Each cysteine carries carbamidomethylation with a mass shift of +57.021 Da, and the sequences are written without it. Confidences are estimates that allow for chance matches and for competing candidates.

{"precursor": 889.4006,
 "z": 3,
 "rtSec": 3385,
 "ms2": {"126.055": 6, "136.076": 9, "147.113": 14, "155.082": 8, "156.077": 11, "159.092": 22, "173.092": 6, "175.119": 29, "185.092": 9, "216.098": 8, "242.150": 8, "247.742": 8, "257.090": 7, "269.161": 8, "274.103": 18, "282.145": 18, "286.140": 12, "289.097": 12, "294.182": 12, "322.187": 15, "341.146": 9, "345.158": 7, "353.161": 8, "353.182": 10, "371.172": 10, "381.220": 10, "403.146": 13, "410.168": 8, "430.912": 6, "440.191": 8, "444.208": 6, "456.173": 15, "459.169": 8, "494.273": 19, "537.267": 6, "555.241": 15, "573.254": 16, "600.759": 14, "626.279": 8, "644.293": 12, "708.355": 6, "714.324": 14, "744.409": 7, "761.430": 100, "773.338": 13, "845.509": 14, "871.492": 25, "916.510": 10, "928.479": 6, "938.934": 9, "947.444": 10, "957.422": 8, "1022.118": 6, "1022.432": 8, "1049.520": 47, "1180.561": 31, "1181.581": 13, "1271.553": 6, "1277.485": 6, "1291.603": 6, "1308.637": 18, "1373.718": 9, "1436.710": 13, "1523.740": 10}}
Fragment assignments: y1 +R (175.119), y4 +TFA (494.273), y7 +PGL (761.430), y7²⁺ (381.220), y9 +CQ (1049.520), y10 +M (1180.561), y11 +Q (1308.637), y16²⁺ (947.444), b6 (573.254), b7 +A (644.293), b8 +E (773.338), b10 +PS (957.422), y7-NH3 (744.409), y8-H2O (871.492), y11-NH3 (1291.603), y16-NH3²⁺ (938.934), b4-H2O (341.146), b5-H2O (456.173), b6-H2O (555.241), b7-H2O (626.279), a2 (173.092), int. PG (155.082), int. PS (185.092), int. SQ (216.098), int. SAD (274.103), int. ADV (286.140), int. CQ (289.097), int. PSW-H2O (353.161), int. PSW (371.172), int. PSWSQQ (714.324), imm. W (159.092)
Best match: EASADVAEPSWSQQMCQPGLTFAR (0.90)
Monoisotopic mass: 2665.1901 Da | Precursor mass error: -3.8 ppm | Bond coverage: 10 of 23 | Protein match: Immunoglobulin alpha Fc receptor (FCAR, P24071) | Residues: 258-281 | Precursor neutral mass: 2665.180 Da | Order taken from the database: E1-V6, P9-S10, W11-Q13, C16-Q17, P18-L20, T21-A23

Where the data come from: Biological source: Homo sapiens. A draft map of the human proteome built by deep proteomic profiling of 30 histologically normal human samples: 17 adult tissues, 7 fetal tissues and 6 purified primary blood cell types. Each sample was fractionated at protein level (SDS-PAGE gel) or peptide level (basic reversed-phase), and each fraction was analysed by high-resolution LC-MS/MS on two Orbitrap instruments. Recorded for this sample: clinical group: histologically normal; time: adult; material: monocytes; extract: basic reversed-phase peptide fractionation; method: basic reversed-phase fractionation, LTQ Orbitrap Elite; fraction: 11. Peptides were generated by digestion with trypsin. Fragmentation type: HCD.